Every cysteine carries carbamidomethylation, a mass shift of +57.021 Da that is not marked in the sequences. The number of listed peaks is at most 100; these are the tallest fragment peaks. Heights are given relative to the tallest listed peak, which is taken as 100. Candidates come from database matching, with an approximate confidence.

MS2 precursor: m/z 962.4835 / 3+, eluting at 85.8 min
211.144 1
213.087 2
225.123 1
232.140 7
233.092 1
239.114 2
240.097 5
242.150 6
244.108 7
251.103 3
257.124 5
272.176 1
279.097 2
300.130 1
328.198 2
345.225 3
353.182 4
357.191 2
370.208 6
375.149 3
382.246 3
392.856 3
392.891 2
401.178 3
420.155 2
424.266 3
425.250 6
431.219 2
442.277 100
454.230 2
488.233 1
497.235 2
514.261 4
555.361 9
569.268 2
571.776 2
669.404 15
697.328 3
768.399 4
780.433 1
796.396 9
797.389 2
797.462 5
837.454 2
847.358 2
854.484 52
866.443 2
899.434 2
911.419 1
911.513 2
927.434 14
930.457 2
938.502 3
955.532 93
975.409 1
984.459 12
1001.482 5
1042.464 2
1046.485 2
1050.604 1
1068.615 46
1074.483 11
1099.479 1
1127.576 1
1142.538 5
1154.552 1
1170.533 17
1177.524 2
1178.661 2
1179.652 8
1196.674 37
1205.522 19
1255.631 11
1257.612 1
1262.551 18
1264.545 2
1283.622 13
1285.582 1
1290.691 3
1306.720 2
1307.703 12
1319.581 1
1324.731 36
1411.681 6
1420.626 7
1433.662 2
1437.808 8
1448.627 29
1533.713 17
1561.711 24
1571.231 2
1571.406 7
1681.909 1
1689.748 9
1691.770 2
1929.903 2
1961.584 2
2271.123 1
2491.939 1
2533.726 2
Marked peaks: 442.277 [y4] | 955.532 [y9] | 854.484 [y8] | 1068.615 [y10] | 1196.674 [y11] | 1324.731 [y12] | 1448.627 [b12] | 1561.711 [b13] | 1205.522 [b10] | 1262.551 [b11] | 1533.713 [a13] | 669.404 [y6] | 1307.703 [y12-NH3] | 1074.483 [b9] | 555.361 [y5] | 1179.652 [y11-NH3] | 1437.808 [y13] | 1420.626 [a12] | 244.108 [int GW] | 232.140 [y2] | 370.208 [int IQQ] | 242.150 [int IQ] | 425.250 [y4-NH3] | 257.124 [int QQ] | 797.462 [y7] | 424.266 [y4-H2O] | 938.502 [y9-NH3] | 251.103 [a2] | 401.178 [int TGQN] | 375.149 [int MGW] | 697.328 [int PDAERQ] | 345.225 [y3] | 357.191 [int GWI] | 1177.524 [a10] | 1178.661 [y11-H2O] | 1306.720 [y12-H2O] | 569.268 [int PDAER] | 213.087 [int DP] | 837.454 [y8-NH3] | 1046.485 [a9] | 279.097 [b2] | 328.198 [y3-NH3] | 847.358 [b7] | 975.409 [b8] | 780.433 [y7-NH3] | 1050.604 [y10-H2O] | 211.144 [int IP] | 488.233 [int MGWI] | 300.130 [int GQN]
ID: YDPDAERQVMGWIQQLTGQNIPLGR
P(correct): 0.99
Competing matches: nothing close
Modifications: none
Molecular formula: C126H197N37O39S
Precursor error: -0.1 ppm
Backbone bonds with an ion: 18 of 24
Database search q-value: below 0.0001
Organism: Schistosoma mansoni
Order taken from the database: Y1-D2, P3-R7, G24-R25

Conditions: Sample species: Schistosoma mansoni. Recorded for this sample: material: esophageal fragment; time: adult, 45 days after mouse infection. Proteolysis was carried out with trypsin.